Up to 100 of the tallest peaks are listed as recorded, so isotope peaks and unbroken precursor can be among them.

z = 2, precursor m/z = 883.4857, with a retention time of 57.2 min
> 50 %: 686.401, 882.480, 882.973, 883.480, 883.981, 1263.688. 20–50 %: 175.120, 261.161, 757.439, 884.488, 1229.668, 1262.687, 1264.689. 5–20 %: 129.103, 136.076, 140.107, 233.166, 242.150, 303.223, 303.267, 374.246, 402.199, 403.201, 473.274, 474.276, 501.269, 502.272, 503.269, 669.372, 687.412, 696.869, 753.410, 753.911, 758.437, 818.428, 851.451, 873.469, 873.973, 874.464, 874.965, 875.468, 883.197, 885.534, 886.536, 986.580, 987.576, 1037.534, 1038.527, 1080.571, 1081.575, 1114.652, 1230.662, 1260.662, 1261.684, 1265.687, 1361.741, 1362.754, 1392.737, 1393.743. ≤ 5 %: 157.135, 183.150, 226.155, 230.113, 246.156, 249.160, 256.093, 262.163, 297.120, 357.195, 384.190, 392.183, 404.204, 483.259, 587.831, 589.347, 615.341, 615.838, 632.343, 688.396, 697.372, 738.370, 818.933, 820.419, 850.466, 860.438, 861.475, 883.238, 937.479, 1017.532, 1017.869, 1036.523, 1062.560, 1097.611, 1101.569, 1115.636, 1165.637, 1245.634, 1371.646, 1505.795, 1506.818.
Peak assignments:
175.120 y(1) +R
246.156 y(2) +A
589.347 y(5) +PFV
686.401 y(6) +P
757.439 y(7) +A
885.534 y(8) +K
986.580 y(9) +T
1114.652 y(10) +Q
1229.668 y(11) +D
615.341 y(11)^2+
1392.737 y(12) +Y
696.869 y(12)^2+
753.410 y(13)^2+ +L
261.161 b(2) +FL
374.246 b(3) +L
1080.571 b(9)
669.372 y(6)-NH3
1097.611 y(10)-NH3
1062.560 b(9)-H2O
233.166 a(2)
230.113 internal-QT
392.183 internal-LYD
136.076 imm. Y
262.163 b(2) isotope
615.838 y(11)^2+ isotope
697.372 y(12)^2+ isotope
753.911 y(13)^2+ isotope
758.437 y(7) isotope
886.536 y(8) isotope
987.576 y(9) isotope
1081.575 b(9) isotope
1230.662 y(11) isotope
1393.743 y(12) isotope
Ranking:
  FLLYDQTKAPPFVAR: 0.99
Modifications: none | Error: +0.3 ppm | Explained intensity: 31% | Taxon: Homo sapiens

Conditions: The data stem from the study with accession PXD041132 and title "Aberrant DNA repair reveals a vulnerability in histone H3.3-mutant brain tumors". Derived from Homo sapiens. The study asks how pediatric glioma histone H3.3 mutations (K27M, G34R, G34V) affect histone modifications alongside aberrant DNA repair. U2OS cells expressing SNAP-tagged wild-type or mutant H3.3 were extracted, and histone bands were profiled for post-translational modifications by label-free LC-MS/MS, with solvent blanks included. Sample conditions: strain: U2OS; material: cells (histone gel bands from total extract). Proteins were cut into peptides with trypsin. Instrument: Q Exactive HF, HCD.